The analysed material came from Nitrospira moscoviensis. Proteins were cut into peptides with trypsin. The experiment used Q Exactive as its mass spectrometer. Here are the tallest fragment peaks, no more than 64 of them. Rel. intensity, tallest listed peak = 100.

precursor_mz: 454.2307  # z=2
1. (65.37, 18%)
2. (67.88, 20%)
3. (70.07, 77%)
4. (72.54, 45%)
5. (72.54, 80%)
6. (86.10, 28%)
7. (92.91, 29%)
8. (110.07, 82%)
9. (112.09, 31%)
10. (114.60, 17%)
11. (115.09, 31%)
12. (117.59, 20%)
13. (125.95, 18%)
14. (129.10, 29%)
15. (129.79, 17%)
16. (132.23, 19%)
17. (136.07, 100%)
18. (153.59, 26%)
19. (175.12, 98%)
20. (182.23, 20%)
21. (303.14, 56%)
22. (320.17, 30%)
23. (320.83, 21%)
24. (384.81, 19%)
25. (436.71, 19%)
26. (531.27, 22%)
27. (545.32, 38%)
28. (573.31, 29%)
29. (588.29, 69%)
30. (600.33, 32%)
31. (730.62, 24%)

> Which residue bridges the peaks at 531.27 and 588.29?
Between the peaks lies a gap of 57.02, matching glycine (G), for which the residue mass is 57.02.

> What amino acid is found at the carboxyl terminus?
Arginine [R].

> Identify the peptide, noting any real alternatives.
YRGPVC[Carbamidomethyl]R
Assignment confidence: 0.98

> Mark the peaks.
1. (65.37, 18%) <?>
2. (67.88, 20%) <?>
3. (70.07, 77%) <Imm-P>
4. (72.54, 45%) <?>
5. (72.54, 80%) <?>
6. (86.10, 28%) <?>
7. (92.91, 29%) <?>
8. (110.07, 82%) <?>
9. (112.09, 31%) <Imm-R-NH3>
10. (114.60, 17%) <?>
11. (115.09, 31%) <?>
12. (117.59, 20%) <?>
13. (125.95, 18%) <?>
14. (129.10, 29%) <?>
15. (129.79, 17%) <?>
16. (132.23, 19%) <?>
17. (136.07, 100%) <Imm-Y>
18. (153.59, 26%) <?>
19. (175.12, 98%) <y1>
20. (182.23, 20%) <?>
21. (303.14, 56%) <b2-NH3>
22. (320.17, 30%) <b2>
23. (320.83, 21%) <?>
24. (384.81, 19%) <?>
25. (436.71, 19%) <?>
26. (531.27, 22%) <y4>
27. (545.32, 38%) <a5>
28. (573.31, 29%) <b5>
29. (588.29, 69%) <y5>
30. (600.33, 32%) <?>
31. (730.62, 24%) <?>